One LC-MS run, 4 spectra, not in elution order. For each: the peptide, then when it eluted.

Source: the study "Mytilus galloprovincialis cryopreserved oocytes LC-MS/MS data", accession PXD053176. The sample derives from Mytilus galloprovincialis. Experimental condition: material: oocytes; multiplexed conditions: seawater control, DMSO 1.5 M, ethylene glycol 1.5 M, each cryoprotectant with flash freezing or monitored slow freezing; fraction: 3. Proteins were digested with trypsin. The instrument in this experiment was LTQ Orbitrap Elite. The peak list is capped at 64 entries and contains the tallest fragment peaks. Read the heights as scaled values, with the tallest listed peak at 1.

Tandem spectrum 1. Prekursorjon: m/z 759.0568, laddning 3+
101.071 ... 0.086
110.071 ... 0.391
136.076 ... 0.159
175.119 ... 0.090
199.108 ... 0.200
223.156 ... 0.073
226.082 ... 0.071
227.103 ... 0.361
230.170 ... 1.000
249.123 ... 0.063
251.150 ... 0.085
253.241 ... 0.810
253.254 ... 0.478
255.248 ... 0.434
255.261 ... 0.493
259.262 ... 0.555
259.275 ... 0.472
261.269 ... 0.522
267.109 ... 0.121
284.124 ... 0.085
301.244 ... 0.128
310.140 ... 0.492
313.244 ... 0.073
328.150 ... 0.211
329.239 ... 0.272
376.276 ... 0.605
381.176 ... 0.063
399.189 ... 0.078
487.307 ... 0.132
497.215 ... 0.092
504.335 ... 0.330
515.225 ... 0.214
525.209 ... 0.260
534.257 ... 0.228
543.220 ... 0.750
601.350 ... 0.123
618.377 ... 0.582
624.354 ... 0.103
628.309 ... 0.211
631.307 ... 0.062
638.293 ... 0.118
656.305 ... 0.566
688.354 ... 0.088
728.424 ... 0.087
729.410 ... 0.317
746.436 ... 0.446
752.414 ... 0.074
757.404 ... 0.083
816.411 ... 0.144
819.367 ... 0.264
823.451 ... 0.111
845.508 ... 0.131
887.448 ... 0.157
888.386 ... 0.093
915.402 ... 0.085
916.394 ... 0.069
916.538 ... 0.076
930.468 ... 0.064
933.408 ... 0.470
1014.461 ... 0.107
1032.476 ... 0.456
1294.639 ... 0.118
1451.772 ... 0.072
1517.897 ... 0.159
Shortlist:
1. EFEHIYNVPETAVQNQK(tmt) | firm, 99%
Fragment ions:
101.071 ... 0.086 <immonium Q>
110.071 ... 0.391 <immonium H>
136.076 ... 0.159 <immonium Y>
175.119 ... 0.090 <n/a>
199.108 ... 0.200 <int(PE-CO)>
223.156 ... 0.073 <int(HI-CO)>
226.082 ... 0.071 <n/a>
227.103 ... 0.361 <int(PE)>
230.170 ... 1.000 <intact tag>
249.123 ... 0.063 <a2>
251.150 ... 0.085 <int(HI)>
253.241 ... 0.810 <n/a>
253.254 ... 0.478 <n/a>
255.248 ... 0.434 <n/a>
255.261 ... 0.493 <n/a>
259.262 ... 0.555 <n/a>
259.275 ... 0.472 <n/a>
261.269 ... 0.522 <n/a>
267.109 ... 0.121 <int(EH)>
284.124 ... 0.085 <n/a>
301.244 ... 0.128 <n/a>
310.140 ... 0.492 <int(PET-H2O)>
313.244 ... 0.073 <n/a>
328.150 ... 0.211 <int(PET)>
329.239 ... 0.272 <n/a>
376.276 ... 0.605 <y1>
381.176 ... 0.063 <n/a>
399.189 ... 0.078 <int(PETA)>
487.307 ... 0.132 <y2-NH3>
497.215 ... 0.092 <n/a>
504.335 ... 0.330 <y2>
515.225 ... 0.214 <a4>
525.209 ... 0.260 <b4-H2O>
534.257 ... 0.228 <n/a>
543.220 ... 0.750 <b4>
601.350 ... 0.123 <y3-NH3>
618.377 ... 0.582 <y3>
624.354 ... 0.103 <n/a>
628.309 ... 0.211 <a5>
631.307 ... 0.062 <n/a>
638.293 ... 0.118 <b5-H2O>
656.305 ... 0.566 <b5>
688.354 ... 0.088 <n/a>
728.424 ... 0.087 <y4-H2O>
729.410 ... 0.317 <y4-NH3>
746.436 ... 0.446 <y4>
752.414 ... 0.074 <n/a>
757.404 ... 0.083 <n/a>
816.411 ... 0.144 <n/a>
819.367 ... 0.264 <b6>
823.451 ... 0.111 <n/a>
845.508 ... 0.131 <y5>
887.448 ... 0.157 <n/a>
888.386 ... 0.093 <n/a>
915.402 ... 0.085 <b7-H2O>
916.394 ... 0.069 <n/a>
916.538 ... 0.076 <y6>
930.468 ... 0.064 <n/a>
933.408 ... 0.470 <b7>
1014.461 ... 0.107 <b8-H2O>
1032.476 ... 0.456 <b8>
1294.639 ... 0.118 <n/a>
1451.772 ... 0.072 <n/a>
1517.897 ... 0.159 <n/a>
tR = 102.3 min

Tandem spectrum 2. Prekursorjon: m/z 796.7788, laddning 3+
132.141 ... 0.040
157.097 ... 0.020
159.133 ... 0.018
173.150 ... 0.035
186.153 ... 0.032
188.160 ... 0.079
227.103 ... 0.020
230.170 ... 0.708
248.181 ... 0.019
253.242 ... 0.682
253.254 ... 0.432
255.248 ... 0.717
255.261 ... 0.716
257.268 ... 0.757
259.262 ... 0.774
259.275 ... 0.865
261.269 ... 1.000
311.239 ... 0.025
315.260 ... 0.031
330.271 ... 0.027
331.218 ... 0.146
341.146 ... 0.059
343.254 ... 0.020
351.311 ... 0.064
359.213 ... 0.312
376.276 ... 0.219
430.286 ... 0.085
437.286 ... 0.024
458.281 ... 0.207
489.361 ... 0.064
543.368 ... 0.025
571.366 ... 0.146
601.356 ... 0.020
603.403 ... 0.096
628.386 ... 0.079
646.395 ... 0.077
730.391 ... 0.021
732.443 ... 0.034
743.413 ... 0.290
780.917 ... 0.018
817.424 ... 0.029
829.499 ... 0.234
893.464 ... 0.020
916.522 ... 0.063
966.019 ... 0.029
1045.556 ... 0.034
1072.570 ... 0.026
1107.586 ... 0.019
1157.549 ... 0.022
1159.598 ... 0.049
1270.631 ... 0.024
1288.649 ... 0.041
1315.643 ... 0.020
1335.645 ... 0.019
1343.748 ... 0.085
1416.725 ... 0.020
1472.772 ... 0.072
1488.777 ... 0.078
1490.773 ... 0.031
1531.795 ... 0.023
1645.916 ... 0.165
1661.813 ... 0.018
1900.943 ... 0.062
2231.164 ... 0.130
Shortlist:
1. (tmt)-EVLGN(deam)K(tmt)ENESPENIK(tmt) | firm, 99%
Fragment ions:
132.141 ... 0.040 <n/a>
157.097 ... 0.020 <n/a>
159.133 ... 0.018 <n/a>
173.150 ... 0.035 <n/a>
186.153 ... 0.032 <n/a>
188.160 ... 0.079 <n/a>
227.103 ... 0.020 <n/a>
230.170 ... 0.708 <intact tag>
248.181 ... 0.019 <n/a>
253.242 ... 0.682 <n/a>
253.254 ... 0.432 <n/a>
255.248 ... 0.717 <n/a>
255.261 ... 0.716 <n/a>
257.268 ... 0.757 <n/a>
259.262 ... 0.774 <n/a>
259.275 ... 0.865 <n/a>
261.269 ... 1.000 <n/a>
311.239 ... 0.025 <n/a>
315.260 ... 0.031 <n/a>
330.271 ... 0.027 <n/a>
331.218 ... 0.146 <a1>
341.146 ... 0.059 <int(PEN)>
343.254 ... 0.020 <n/a>
351.311 ... 0.064 <n/a>
359.213 ... 0.312 <b1>
376.276 ... 0.219 <y1>
430.286 ... 0.085 <a2>
437.286 ... 0.024 <n/a>
458.281 ... 0.207 <b2>
489.361 ... 0.064 <y2>
543.368 ... 0.025 <a3>
571.366 ... 0.146 <b3>
601.356 ... 0.020 <n/a>
603.403 ... 0.096 <y3>
628.386 ... 0.079 <b4>
646.395 ... 0.077 <n/a>
730.391 ... 0.021 <int(K(tmt)ENE)>
732.443 ... 0.034 <y4>
743.413 ... 0.290 <b5>
780.917 ... 0.018 <n/a>
817.424 ... 0.029 <n/a>
829.499 ... 0.234 <y5>
893.464 ... 0.020 <b12++>
916.522 ... 0.063 <y6>
966.019 ... 0.029 <y13++>
1045.556 ... 0.034 <n/a>
1072.570 ... 0.026 <n/a>
1107.586 ... 0.019 <n/a>
1157.549 ... 0.022 <n/a>
1159.598 ... 0.049 <y8>
1270.631 ... 0.024 <y9-H2O>
1288.649 ... 0.041 <y9>
1315.643 ... 0.020 <n/a>
1335.645 ... 0.019 <n/a>
1343.748 ... 0.085 <b8>
1416.725 ... 0.020 <n/a>
1472.772 ... 0.072 <n/a>
1488.777 ... 0.078 <n/a>
1490.773 ... 0.031 <n/a>
1531.795 ... 0.023 <n/a>
1645.916 ... 0.165 <y10>
1661.813 ... 0.018 <n/a>
1900.943 ... 0.062 <n/a>
2231.164 ... 0.130 <n/a>
tR = 101.0 min

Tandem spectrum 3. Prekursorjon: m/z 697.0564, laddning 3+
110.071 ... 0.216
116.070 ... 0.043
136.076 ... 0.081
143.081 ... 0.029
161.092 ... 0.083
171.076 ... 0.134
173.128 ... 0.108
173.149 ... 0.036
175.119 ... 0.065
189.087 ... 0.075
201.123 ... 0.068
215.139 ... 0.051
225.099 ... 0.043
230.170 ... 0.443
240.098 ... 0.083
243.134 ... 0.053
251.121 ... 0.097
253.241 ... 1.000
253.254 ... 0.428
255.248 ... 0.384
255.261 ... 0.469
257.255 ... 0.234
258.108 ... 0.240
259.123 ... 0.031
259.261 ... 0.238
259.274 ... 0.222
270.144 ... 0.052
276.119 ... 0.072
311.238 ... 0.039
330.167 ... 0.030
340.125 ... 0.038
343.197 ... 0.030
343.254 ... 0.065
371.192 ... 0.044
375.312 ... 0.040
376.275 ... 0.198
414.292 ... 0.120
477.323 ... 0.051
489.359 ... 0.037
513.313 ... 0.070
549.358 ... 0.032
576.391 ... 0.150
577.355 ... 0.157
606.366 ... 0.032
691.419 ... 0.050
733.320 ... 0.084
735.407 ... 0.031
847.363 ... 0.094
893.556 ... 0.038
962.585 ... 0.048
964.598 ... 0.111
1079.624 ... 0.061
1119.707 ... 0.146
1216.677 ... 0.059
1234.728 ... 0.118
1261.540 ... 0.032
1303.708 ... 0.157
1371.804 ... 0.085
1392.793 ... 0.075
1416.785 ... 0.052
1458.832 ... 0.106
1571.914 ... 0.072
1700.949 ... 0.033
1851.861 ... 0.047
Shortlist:
1. TSSLEISHDAK(tmt)DSLK(tmt) | firm, 99%
Fragment ions:
110.071 ... 0.216 <immonium H>
116.070 ... 0.043 <n/a>
136.076 ... 0.081 <n/a>
143.081 ... 0.029 <n/a>
161.092 ... 0.083 <a2>
171.076 ... 0.134 <b2-H2O>
173.128 ... 0.108 <n/a>
173.149 ... 0.036 <n/a>
175.119 ... 0.065 <n/a>
189.087 ... 0.075 <b2>
201.123 ... 0.068 <n/a>
215.139 ... 0.051 <n/a>
225.099 ... 0.043 <n/a>
230.170 ... 0.443 <intact tag>
240.098 ... 0.083 <n/a>
243.134 ... 0.053 <n/a>
251.121 ... 0.097 <n/a>
253.241 ... 1.000 <n/a>
253.254 ... 0.428 <n/a>
255.248 ... 0.384 <n/a>
255.261 ... 0.469 <n/a>
257.255 ... 0.234 <n/a>
258.108 ... 0.240 <b3-H2O>
259.123 ... 0.031 <n/a>
259.261 ... 0.238 <n/a>
259.274 ... 0.222 <n/a>
270.144 ... 0.052 <n/a>
276.119 ... 0.072 <b3>
311.238 ... 0.039 <n/a>
330.167 ... 0.030 <int(SLE)>
340.125 ... 0.038 <int(SHD)>
343.197 ... 0.030 <n/a>
343.254 ... 0.065 <n/a>
371.192 ... 0.044 <b4-H2O>
375.312 ... 0.040 <n/a>
376.275 ... 0.198 <y1>
414.292 ... 0.120 <n/a>
477.323 ... 0.051 <n/a>
489.359 ... 0.037 <y2>
513.313 ... 0.070 <n/a>
549.358 ... 0.032 <n/a>
576.391 ... 0.150 <y3>
577.355 ... 0.157 <n/a>
606.366 ... 0.032 <n/a>
691.419 ... 0.050 <y4>
733.320 ... 0.084 <n/a>
735.407 ... 0.031 <n/a>
847.363 ... 0.094 <n/a>
893.556 ... 0.038 <n/a>
962.585 ... 0.048 <n/a>
964.598 ... 0.111 <n/a>
1079.624 ... 0.061 <n/a>
1119.707 ... 0.146 <y6>
1216.677 ... 0.059 <n/a>
1234.728 ... 0.118 <y7>
1261.540 ... 0.032 <n/a>
1303.708 ... 0.157 <n/a>
1371.804 ... 0.085 <y8>
1392.793 ... 0.075 <n/a>
1416.785 ... 0.052 <n/a>
1458.832 ... 0.106 <y9>
1571.914 ... 0.072 <y10>
1700.949 ... 0.033 <y11>
1851.861 ... 0.047 <n/a>
tR = 84.0 min

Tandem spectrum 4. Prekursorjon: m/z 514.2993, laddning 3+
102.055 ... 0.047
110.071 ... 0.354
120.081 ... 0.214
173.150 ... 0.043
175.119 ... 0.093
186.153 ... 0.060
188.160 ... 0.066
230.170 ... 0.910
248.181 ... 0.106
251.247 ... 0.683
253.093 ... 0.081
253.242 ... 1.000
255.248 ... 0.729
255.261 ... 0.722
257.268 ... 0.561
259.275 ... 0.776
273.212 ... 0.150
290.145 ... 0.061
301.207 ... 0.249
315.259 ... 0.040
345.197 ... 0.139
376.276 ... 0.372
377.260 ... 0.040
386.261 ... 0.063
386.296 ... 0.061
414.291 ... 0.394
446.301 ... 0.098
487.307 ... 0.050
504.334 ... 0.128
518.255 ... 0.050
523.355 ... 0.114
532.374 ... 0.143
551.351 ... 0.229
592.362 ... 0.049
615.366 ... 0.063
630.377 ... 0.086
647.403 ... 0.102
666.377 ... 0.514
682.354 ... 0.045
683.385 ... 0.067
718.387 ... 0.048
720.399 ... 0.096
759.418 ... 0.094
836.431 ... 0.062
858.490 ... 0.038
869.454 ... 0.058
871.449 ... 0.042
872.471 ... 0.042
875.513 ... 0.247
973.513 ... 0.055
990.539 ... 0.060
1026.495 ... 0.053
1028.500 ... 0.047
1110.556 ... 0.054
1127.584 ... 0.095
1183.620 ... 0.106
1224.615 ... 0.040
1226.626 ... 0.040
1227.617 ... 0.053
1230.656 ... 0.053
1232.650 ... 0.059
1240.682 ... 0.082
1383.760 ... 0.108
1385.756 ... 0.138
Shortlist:
1. (tmt)-ALHDVEN(deam)RK(tmt) | firm, 99%
Fragment ions:
102.055 ... 0.047 <immonium E>
110.071 ... 0.354 <immonium H>
120.081 ... 0.214 <n/a>
173.150 ... 0.043 <n/a>
175.119 ... 0.093 <n/a>
186.153 ... 0.060 <n/a>
188.160 ... 0.066 <n/a>
230.170 ... 0.910 <intact tag>
248.181 ... 0.106 <n/a>
251.247 ... 0.683 <n/a>
253.093 ... 0.081 <n/a>
253.242 ... 1.000 <n/a>
255.248 ... 0.729 <n/a>
255.261 ... 0.722 <n/a>
257.268 ... 0.561 <n/a>
259.275 ... 0.776 <n/a>
273.212 ... 0.150 <a1>
290.145 ... 0.061 <n/a>
301.207 ... 0.249 <b1>
315.259 ... 0.040 <n/a>
345.197 ... 0.139 <n/a>
376.276 ... 0.372 <y1>
377.260 ... 0.040 <n/a>
386.261 ... 0.063 <n/a>
386.296 ... 0.061 <a2>
414.291 ... 0.394 <b2>
446.301 ... 0.098 <n/a>
487.307 ... 0.050 <n/a>
504.334 ... 0.128 <n/a>
518.255 ... 0.050 <n/a>
523.355 ... 0.114 <a3>
532.374 ... 0.143 <y2>
551.351 ... 0.229 <b3>
592.362 ... 0.049 <n/a>
615.366 ... 0.063 <n/a>
630.377 ... 0.086 <y3-NH3>
647.403 ... 0.102 <y3>
666.377 ... 0.514 <b4>
682.354 ... 0.045 <n/a>
683.385 ... 0.067 <n/a>
718.387 ... 0.048 <n/a>
720.399 ... 0.096 <n/a>
759.418 ... 0.094 <y4-NH3>
836.431 ... 0.062 <n/a>
858.490 ... 0.038 <y5-NH3>
869.454 ... 0.058 <n/a>
871.449 ... 0.042 <n/a>
872.471 ... 0.042 <n/a>
875.513 ... 0.247 <y5>
973.513 ... 0.055 <y6-NH3>
990.539 ... 0.060 <y6>
1026.495 ... 0.053 <n/a>
1028.500 ... 0.047 <n/a>
1110.556 ... 0.054 <n/a>
1127.584 ... 0.095 <n/a>
1183.620 ... 0.106 <n/a>
1224.615 ... 0.040 <n/a>
1226.626 ... 0.040 <n/a>
1227.617 ... 0.053 <n/a>
1230.656 ... 0.053 <n/a>
1232.650 ... 0.059 <n/a>
1240.682 ... 0.082 <y8>
1383.760 ... 0.108 <n/a>
1385.756 ... 0.138 <n/a>
tR = 61.8 min